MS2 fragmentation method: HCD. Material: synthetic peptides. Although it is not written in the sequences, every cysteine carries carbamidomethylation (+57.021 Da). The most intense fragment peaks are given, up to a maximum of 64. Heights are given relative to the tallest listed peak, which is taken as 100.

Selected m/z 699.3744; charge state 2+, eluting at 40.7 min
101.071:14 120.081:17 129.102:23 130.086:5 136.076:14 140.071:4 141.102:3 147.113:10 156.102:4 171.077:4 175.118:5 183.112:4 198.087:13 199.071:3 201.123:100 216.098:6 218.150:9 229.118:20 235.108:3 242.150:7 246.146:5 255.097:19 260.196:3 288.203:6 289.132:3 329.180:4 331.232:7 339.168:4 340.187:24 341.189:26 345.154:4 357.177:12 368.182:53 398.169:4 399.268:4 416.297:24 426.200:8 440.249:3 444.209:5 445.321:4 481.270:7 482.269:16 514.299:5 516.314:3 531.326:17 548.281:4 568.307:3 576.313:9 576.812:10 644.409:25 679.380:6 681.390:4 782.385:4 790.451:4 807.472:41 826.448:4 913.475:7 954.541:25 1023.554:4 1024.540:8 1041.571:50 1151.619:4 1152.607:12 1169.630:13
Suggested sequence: DIQSFYIDRLK
P(correct): 99%
Modifications: none | Formula: C64H100N16O19 | Monoisotopic mass: 1396.7351 Da | Mass error: -0.6 ppm | Matched intensity: 68%
Interpreted peaks: {"101.07": "Imm-Q", "120.08": "Imm-F", "129.10": "y1-H2O", "130.09": "y1-NH3", "136.08": "Imm-Y", "147.11": "y1", "198.09": "internal QS-H2O", "201.12": "a2", "216.10": "internal QS", "229.12": "b2", "235.11": "internal SF", "242.15": "internal IQ", "260.20": "y2", "329.18": "a3", "339.17": "b3-H2O", "357.18": "b3", "398.17": "internal SFY", "399.27": "y3-NH3", "416.30": "y3", "426.20": "b4-H2O", "444.21": "b4", "514.30": "y4-NH3", "531.33": "y4", "548.28": "internal YIDR", "576.31": "y9-H2O 2+", "576.81": "y9-NH3 2+", "644.41": "y5", "790.45": "y6-NH3", "807.47": "y6", "954.54": "y7", "1023.55": "y8-H2O", "1024.54": "y8-NH3", "1041.57": "y8", "1151.62": "y9-H2O", "1152.61": "y9-NH3", "1169.63": "y9"}